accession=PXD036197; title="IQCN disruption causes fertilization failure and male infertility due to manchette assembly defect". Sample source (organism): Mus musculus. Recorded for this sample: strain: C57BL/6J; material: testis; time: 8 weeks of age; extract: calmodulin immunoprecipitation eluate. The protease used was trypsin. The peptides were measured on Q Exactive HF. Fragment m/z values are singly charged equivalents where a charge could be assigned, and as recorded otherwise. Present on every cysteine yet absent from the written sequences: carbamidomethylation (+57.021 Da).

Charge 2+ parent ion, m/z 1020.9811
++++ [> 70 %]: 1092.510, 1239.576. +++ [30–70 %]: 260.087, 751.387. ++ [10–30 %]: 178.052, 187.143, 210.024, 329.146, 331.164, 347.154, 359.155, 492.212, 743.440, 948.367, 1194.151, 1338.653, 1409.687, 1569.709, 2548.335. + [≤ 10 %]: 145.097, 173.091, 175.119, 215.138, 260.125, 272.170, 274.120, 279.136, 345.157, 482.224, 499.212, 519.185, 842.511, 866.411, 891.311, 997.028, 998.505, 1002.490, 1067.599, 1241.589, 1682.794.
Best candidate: SGDVICAVFPEDNLWYR
Estimated confidence: confident, 99%
Also possible: n/a
PTMs: only the fixed ones
Theoretical neutral mass: 2039.9411 Da
Bond coverage: 10 of 16
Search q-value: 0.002
Precursor neutral mass: 2039.948 Da
Order not shown by the fragments: S1-D3, P10-E11, N13-Y16
Peak assignments:
mz,ion
175.119,y1
751.387,y5
866.411,y6
1092.510,y8
1239.576,y9
1338.653,y10
1409.687,y11
1569.709,y12
1682.794,y13
260.087,b3
359.155,b4
274.120,internal-IC
345.157,internal-ICA